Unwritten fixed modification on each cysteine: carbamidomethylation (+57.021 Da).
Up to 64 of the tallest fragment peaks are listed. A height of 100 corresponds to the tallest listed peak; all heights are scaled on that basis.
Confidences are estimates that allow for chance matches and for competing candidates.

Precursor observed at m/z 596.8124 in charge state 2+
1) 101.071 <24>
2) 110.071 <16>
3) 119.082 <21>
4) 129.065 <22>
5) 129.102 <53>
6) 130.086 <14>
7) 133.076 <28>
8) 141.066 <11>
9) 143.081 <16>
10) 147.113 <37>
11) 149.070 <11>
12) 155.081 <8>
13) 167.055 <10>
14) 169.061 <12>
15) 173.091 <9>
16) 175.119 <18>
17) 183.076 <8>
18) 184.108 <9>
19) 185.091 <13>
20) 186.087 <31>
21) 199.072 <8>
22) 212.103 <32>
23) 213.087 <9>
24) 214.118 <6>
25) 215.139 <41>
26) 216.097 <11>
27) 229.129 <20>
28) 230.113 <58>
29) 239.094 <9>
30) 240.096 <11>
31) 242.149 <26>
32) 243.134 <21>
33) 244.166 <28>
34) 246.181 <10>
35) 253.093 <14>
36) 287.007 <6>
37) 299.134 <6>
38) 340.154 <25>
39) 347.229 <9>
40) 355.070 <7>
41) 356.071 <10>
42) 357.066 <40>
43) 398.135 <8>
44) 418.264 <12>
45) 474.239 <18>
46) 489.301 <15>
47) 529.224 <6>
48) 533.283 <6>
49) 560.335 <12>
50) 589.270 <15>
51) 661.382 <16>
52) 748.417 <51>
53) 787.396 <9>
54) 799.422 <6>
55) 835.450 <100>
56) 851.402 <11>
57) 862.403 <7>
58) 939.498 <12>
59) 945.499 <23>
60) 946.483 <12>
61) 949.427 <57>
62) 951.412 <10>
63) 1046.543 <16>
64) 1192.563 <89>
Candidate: GATQSSTAAATVK
Confidence: 0.99
Theoretical neutral mass: 1191.6095 Da; Share of listed intensity explained: 41%; Bonds covered: 11 of 12; From protein: Calpastatin (cast, A0A8M3ALB2); Residues: 58-70; Protein's organism: Danio rerio; Residues whose order the peaks leave open: G1-A2
Peaks accounted for:
101.071: a2+
129.065: b2+
129.102: y1-H2O+
130.086: y1-NH3+
147.113: y1+
212.103: b3-H2O+
214.118: int(AAA)
230.113: b3+
246.181: y2+
347.229: y3+
418.264: y4+
489.301: y5+
560.335: y6+
661.382: y7+
748.417: y8+
835.450: y9+
945.499: y10-H2O+
946.483: y10-NH3+
1046.543: y11-H2O+

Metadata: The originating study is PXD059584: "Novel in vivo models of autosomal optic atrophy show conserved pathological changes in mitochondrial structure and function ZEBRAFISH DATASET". Taxonomy: Danio rerio. The sample: material: larval heads. Proteins were subjected to digestion with trypsin. Recorded on Q Exactive. These are deconvoluted peaks, so an ion of higher charge, the precursor included, can appear at its 1+ m/z.